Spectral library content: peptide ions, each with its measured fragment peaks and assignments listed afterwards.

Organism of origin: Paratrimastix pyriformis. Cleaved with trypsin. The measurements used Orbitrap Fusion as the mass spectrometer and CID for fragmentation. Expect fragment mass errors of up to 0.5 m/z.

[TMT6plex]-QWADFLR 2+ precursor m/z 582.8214
175.24 | 547 "y1+"
230.28 | 457
233.34 | 125
271.25 | 214 "y2-NH3+"
288.35 | 105
330.34 | 396 "a1+"
358.29 | 938 "b1+"
376.27 | 137
400.32 | 230
418.32 | 273 "y3-NH3+"
435.28 | 8031 "y3+"
436.25 | 504 "y3+ isotope"
516.35 | 134 "a2+"
533.28 | 112
544.30 | 579 "b2+"
550.27 | 174
561.83 | 167
570.54 | 112
574.02 | 1100 "parent-H2O++"
615.36 | 437 "b3+"
621.28 | 365 "y5+"
632.37 | 122
633.33 | 124
658.31 | 111
713.40 | 106
729.38 | 168
730.44 | 9999 "b4+"
807.38 | 1395 "y6+"
808.52 | 121 "y6+ isotope"
877.46 | 1781 "b5+"
918.41 | 137
935.62 | 368
962.58 | 134
990.67 | 1199 "b6+"
992.43 | 171
1006.52 | 754
1007.51 | 517
1008.53 | 482
1009.55 | 593
1010.64 | 785
Certainty: 99%

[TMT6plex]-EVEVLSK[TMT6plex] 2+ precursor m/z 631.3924
230.22 | 3571
331.29 | 2558 "a1+"
359.23 | 6991 "b1+"
376.29 | 3867 "y1+"
430.39 | 1404 "a2+"
458.31 | 4482 "b2+"
463.29 | 9027 "y2+"
544.63 | 867
552.96 | 964
559.28 | 900 "a3+ or y3-NH3+"
565.04 | 803
576.46 | 8256 "y3+"
581.02 | 840
587.22 | 9999 "b3+"
588.11 | 831 "b3+ isotope"
599.32 | 2477
609.43 | 1311
610.36 | 1629
613.26 | 901
616.29 | 1750
620.06 | 1985
622.37 | 6645 "parent-H2O++"
658.37 | 981 "a4+ or y4-NH3+"
675.39 | 6699 "y4+"
686.36 | 7514 "b4+"
786.44 | 795 "y5-H2O+"
788.71 | 1075
799.57 | 6450 "b5+"
804.49 | 6913 "y5+"
886.55 | 2837 "b6+"
903.58 | 9106 "y6+"
904.67 | 1871 "y6+ isotope"
1032.68 | 3259
1086.78 | 1285
1089.69 | 965
1103.76 | 7392
1104.76 | 7031
1105.83 | 1326
1106.73 | 2636
1107.82 | 5659
Certainty: 99%

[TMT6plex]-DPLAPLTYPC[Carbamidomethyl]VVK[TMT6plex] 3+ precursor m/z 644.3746
279.20 | 1369
294.28 | 463
357.21 | 410
376.33 | 1891 "y1+"
377.36 | 333 "y1+ isotope"
416.44 | 9999 "y5++"
417.43 | 334
418.83 | 317 "b6++"
460.47 | 1870 "b7-H2O++"
469.52 | 925 "b7++"
475.32 | 2213 "y2+"
476.21 | 420 "y2+ isotope"
489.34 | 558
498.05 | 1731 "y6++"
506.22 | 710
541.65 | 4318
542.30 | 5444 "b8-H2O++"
548.50 | 846 "y7++"
551.05 | 1147 "b8++"
574.39 | 771 "y3+"
626.32 | 1395 "b4+"
627.28 | 532 "b4+ isotope"
632.84 | 480
683.66 | 1016
713.68 | 1706
729.13 | 1493 "b11++"
734.39 | 386 "y4+"
736.82 | 400
778.79 | 1943 "b12++"
818.85 | 4489
831.54 | 5419 "y5+"
832.55 | 2883 "y5+ isotope"
836.47 | 669 "b6+"
837.58 | 383 "b6+ isotope"
919.57 | 736 "b7-H2O+"
920.51 | 622
937.57 | 668 "b7+"
938.48 | 468 "b7+ isotope"
1100.69 | 2228 "b8+"
1101.87 | 2605
Certainty: 99%